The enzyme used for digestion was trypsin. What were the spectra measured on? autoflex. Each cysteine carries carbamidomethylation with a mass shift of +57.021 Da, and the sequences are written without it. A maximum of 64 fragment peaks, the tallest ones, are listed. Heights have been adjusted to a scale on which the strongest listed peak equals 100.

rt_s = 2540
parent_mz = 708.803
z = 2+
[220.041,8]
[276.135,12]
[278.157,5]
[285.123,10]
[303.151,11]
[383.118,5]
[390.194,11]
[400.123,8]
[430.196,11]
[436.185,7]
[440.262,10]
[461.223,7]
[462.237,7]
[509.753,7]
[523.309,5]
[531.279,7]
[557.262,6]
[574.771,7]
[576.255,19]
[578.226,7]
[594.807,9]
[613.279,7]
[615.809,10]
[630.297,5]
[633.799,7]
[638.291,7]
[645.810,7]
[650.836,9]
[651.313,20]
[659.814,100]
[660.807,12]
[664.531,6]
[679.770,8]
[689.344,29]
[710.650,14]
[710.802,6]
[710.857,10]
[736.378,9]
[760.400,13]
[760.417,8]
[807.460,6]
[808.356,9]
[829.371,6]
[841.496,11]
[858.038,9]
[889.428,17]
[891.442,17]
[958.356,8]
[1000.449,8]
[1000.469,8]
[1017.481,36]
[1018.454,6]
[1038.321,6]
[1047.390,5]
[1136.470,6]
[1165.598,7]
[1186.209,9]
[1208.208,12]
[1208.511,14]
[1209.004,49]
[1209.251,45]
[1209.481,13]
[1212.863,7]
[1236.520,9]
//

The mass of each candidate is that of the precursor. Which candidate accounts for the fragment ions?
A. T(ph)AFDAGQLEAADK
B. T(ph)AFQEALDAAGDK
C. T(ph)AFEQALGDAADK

B, namely T(ph)AFQEALDAAGDK. b and y ion matches: 2 for A, 6 for B and 4 for C.

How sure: almost certain
Explained peaks: y4 (390.194) | y5 (461.223) | y6 (576.255) | y7 (689.344) | y9 (889.428) | y10 (1017.481) | b3 (400.123) | y10-NH3 (1000.449) | b6-H3PO4 (630.297) | b10-H3PO4 (1000.469) | prec-H3PO4++ (659.814)